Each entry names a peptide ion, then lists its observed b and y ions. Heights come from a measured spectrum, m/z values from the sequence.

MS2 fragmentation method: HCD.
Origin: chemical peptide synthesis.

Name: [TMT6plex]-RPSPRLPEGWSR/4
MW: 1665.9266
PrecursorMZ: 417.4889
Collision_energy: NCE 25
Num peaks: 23
175.119 36 y1
193.639 43 b1++
253.130 9 y4++
262.151 29 y2
275.175 45 b5+++
312.870 11 b6+++
366.177 23 y6++
386.271 7 b1
388.235 68 b8+++
407.242 34 b9+++
412.259 16 b5++
427.895 9 y11+++
448.230 23 y3
469.268 20 b10+++
498.279 54 b11+++
505.252 100 y4
549.296 39 y9++
592.812 16 y10++
610.359 7 b9++
634.294 23 y5
641.339 45 y11++
703.399 7 b10++
731.347 25 y6

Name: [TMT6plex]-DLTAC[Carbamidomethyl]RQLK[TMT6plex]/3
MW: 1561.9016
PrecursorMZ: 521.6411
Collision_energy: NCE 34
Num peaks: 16
345.197 85 b1
376.276 100 y1
387.263 9 y4++
458.281 25 b2
467.279 9 y5++
473.753 54 b6++
489.360 47 y2
502.797 10 y6++
537.782 15 b7++
553.321 13 y7++
559.329 30 b3
594.324 15 b8++
609.863 82 y8++
617.418 44 y3
630.366 45 b4
790.397 8 b5

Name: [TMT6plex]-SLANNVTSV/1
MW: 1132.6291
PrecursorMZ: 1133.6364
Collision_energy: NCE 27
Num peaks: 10
317.202 10 b1
430.286 24 b2
501.323 30 b3
615.366 26 b4
704.357 1 y7
729.409 51 b5
817.441 3 y8
828.478 100 b6
929.525 53 b7
1016.557 30 b8

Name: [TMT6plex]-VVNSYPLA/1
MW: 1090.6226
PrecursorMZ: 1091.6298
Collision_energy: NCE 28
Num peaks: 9
300.192 6 y3
329.239 11 b1
428.307 15 b2
463.255 2 y4
542.350 11 b3
629.382 30 b4
792.445 100 b5
889.498 4 b6
1002.582 16 b7

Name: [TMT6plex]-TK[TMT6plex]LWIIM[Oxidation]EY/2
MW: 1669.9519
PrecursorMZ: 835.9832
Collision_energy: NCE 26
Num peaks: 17
331.218 3 b1
458.159 20 y3
494.323 19 b4++
550.865 45 b5++
571.243 10 y4
607.407 75 b6++
680.925 77 b7++
684.327 3 y5
688.476 4 b2
745.446 100 b8++
801.560 13 b3
870.407 5 y6
987.639 18 b4
1100.723 35 b5
1213.807 32 b6
1340.749 3 y8
1360.843 4 b7